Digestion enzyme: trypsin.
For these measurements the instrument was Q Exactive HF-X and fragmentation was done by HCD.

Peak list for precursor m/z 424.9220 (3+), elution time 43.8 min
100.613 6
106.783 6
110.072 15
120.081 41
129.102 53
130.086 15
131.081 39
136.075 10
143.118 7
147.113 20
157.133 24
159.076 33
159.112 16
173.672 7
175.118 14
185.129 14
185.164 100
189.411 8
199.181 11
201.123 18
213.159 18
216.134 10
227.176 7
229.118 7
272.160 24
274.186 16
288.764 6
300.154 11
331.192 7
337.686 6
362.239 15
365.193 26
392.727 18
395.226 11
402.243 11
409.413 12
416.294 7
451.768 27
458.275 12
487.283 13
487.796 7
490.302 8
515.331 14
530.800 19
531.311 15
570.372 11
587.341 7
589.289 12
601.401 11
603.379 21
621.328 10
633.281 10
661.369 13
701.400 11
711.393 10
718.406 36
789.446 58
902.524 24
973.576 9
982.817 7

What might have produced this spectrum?
  VISALADLQSKK (high)

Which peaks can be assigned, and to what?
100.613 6 ?
106.783 6 ?
110.072 15 ?
120.081 41 ?
129.102 53 y1-H2O
130.086 15 y1-NH3
131.081 39 ?
136.075 10 ?
143.118 7 ?
147.113 20 y1
157.133 24 ?
159.076 33 ?
159.112 16 ?
173.672 7 ?
175.118 14 ?
185.129 14 ?
185.164 100 a2
189.411 8 ?
199.181 11 ?
201.123 18 ?
213.159 18 b2
216.134 10 ?
227.176 7 ?
229.118 7 ?
272.160 24 ISA internal
274.186 16 ?
288.764 6 ?
300.154 11 LAD internal
331.192 7 ?
337.686 6 ?
362.239 15 y3
365.193 26 ?
392.727 18 ?
395.226 11 y7++
402.243 11 ?
409.413 12 ?
416.294 7 ?
451.768 27 y8++
458.275 12 ?
487.283 13 y9++
487.796 7 ?
490.302 8 y4
515.331 14 ?
530.800 19 y10++
531.311 15 ?
570.372 11 ?
587.341 7 y11++
589.289 12 ?
601.401 11 ?
603.379 21 y5
621.328 10 ?
633.281 10 ?
661.369 13 ?
701.400 11 ?
711.393 10 ?
718.406 36 y6
789.446 58 y7
902.524 24 y8
973.576 9 y9
982.817 7 ?

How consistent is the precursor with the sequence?
Compared with the calculated m/z (424.9222), the error amounts to -0.6 ppm.

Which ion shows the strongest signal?
The peak at m/z 185.164 is the ion a2, which here means the first 2 residues (VI), charge 1+, minus CO.

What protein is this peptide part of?
Kinesin-like protein KIF1C (Kif1c, O35071), residues 281 to 292.

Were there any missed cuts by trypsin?
1; cleavage was missed after K11.